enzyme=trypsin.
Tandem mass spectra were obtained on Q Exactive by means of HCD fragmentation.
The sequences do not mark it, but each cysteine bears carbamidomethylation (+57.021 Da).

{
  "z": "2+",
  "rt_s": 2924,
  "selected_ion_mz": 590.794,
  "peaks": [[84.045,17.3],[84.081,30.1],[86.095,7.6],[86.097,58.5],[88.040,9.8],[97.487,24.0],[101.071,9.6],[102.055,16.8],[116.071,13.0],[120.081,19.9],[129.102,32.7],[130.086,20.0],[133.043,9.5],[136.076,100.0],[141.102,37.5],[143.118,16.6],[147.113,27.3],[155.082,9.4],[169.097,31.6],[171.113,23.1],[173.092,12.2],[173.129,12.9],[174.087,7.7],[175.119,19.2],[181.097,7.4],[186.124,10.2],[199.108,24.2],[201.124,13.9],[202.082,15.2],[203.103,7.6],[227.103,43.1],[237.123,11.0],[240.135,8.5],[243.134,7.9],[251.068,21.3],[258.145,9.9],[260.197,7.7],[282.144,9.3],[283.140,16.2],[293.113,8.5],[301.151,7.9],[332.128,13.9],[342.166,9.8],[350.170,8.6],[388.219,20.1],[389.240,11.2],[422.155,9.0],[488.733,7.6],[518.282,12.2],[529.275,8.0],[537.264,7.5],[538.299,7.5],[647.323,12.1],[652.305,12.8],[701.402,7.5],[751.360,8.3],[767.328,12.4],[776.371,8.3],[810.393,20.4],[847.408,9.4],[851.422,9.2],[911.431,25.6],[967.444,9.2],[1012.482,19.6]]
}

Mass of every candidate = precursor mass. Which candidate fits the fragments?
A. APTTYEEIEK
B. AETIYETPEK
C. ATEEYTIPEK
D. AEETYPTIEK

A

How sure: near certain, 99%
Assigned peaks: 84.045 is imm E-18; 84.081 is imm K-17; 86.097 is imm L/I; 102.055 is imm E; 129.102 is y1-18; 130.086 is y1-17; 136.076 is imm Y; 141.102 is a2; 147.113 is y1; 169.097 is b2; 258.145 is y2-18; 389.240 is y3; 422.155 is int. YEE; 518.282 is y4; 647.323 is y5; 810.393 is y6; 911.431 is y7; 1012.482 is y8